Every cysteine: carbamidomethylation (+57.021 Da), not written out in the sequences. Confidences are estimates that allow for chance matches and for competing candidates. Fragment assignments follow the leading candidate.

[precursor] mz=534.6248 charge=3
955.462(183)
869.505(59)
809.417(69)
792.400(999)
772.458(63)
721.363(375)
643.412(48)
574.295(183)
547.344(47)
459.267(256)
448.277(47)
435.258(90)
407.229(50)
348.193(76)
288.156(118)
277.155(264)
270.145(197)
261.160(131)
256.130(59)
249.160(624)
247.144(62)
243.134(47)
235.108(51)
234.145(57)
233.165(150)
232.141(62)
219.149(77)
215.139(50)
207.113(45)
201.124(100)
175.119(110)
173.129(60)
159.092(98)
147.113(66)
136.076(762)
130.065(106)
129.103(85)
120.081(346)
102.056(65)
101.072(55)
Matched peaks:
147.113  y1
234.145  y2
448.277  y4
547.344  y5
459.267  y8(2+)
243.134  b2
129.103  y1-H2O
215.139  a2
101.072  imm. Q
102.056  imm. E
159.092  imm. W
Match: LEQQWEQLVTISK [very likely]
PTMs: none; Monoisotopic mass: 1600.8461 Da; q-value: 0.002; Neutral mass: 1600.853 Da

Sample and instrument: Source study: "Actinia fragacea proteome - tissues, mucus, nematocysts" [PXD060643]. The sample originates from Actinia fragacea. Sample conditions: extract: SDT buffer protein extract, trypsin digest. Proteolysis: trypsin. MS2 spectra: HCD, acquired on Q Exactive HF.